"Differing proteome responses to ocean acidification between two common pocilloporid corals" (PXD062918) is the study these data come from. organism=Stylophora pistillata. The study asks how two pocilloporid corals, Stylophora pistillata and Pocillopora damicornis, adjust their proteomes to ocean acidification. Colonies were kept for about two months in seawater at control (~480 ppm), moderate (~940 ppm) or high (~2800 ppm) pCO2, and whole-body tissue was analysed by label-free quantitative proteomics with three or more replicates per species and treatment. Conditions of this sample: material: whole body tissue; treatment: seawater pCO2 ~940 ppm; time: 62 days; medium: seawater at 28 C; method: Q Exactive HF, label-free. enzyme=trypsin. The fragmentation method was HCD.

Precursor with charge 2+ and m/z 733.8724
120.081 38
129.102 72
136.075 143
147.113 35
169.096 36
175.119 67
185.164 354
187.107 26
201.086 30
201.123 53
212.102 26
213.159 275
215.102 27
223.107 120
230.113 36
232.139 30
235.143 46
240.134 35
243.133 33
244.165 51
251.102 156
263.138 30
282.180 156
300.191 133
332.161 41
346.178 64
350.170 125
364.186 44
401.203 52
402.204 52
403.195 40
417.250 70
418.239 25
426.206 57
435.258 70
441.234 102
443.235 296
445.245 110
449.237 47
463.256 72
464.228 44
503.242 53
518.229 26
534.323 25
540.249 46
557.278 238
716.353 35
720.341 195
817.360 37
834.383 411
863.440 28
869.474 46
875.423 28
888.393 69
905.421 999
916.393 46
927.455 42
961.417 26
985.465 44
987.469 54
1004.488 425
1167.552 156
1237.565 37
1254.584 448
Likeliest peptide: VLSYVANYNPNGR
Estimated confidence: near certain, 99%
Other contenders: nothing close
Formula: C65H99N19O20 | Error: -0.8 ppm | Cleavages seen: 10 of 12 | Protein: Aminopeptidase N (Anpep, A0A2B4S1E3) | Neutral mass: 1465.730 Da
What each peak is:
175.119 y1
232.139 y2
443.235 y4
557.278 y5
720.341 y6
834.383 y7
905.421 y8
1004.488 y9
1167.552 y10
1254.584 y11
213.159 b2
300.191 b3
463.256 b4
426.206 y4-NH3
540.249 y5-NH3
817.360 y7-NH3
888.393 y8-NH3
987.469 y9-NH3
1237.565 y11-NH3
282.180 b3-H2O
445.245 b4-H2O
185.164 a2
435.258 a4
201.123 internal-LS
212.102 internal-NP
223.107 internal-SY-CO
235.143 internal-YV-CO
251.102 internal-SY
263.138 internal-YV
332.161 internal-SYV-H2O
346.178 internal-LSY-H2O
350.170 internal-SYV
364.186 internal-LSY
136.075 imm(Y)